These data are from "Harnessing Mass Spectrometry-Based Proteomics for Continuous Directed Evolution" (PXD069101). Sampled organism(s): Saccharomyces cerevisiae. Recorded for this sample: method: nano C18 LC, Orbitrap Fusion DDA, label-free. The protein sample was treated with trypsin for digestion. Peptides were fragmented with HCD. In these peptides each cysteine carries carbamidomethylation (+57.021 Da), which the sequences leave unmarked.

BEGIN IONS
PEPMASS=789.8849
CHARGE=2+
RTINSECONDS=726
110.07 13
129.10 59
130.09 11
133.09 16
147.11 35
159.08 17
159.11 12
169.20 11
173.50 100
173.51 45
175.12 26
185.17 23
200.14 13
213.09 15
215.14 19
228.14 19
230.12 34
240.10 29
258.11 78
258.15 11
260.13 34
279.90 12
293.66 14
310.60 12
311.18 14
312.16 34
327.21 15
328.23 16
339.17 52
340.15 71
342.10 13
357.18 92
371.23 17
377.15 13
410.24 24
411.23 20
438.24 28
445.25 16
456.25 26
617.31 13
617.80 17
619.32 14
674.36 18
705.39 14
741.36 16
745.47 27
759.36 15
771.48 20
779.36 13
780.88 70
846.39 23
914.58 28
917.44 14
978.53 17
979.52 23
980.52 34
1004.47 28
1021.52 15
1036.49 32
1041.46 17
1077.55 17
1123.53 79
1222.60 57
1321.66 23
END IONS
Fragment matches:
705.39	y7
1036.49	y10 +TDD
1123.53	y11 +S
1222.60	y12 +V
1321.66	y13 +V
258.11	b2 +QE
357.18	b3 +V
456.25	b4 +V
759.36	b7 +STD
260.13	y3-H2O
917.44	y9-H2O
240.10	b2-H2O
339.17	b3-H2O
340.15	b3-NH3
438.24	b4-H2O
741.36	b7-H2O
230.12	a2
780.88	prec-H2O++
159.08	internal SA
258.15	internal KE
Best candidate: QEVVSTDDKEGLSAT [good, 90%]
Mods: none; Intensity explained: 45%; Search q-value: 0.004; Protein: Orotate phosphoribosyltransferase 1 (URA5, P13298); Protein positions: 165-179; Taxon: Saccharomyces cerevisiae; Neutral mass: 1577.755 Da; Peptide ends: one end was not made by the enzyme; Stretches of unproven order: Q1-E2, T6-D7, K9-T15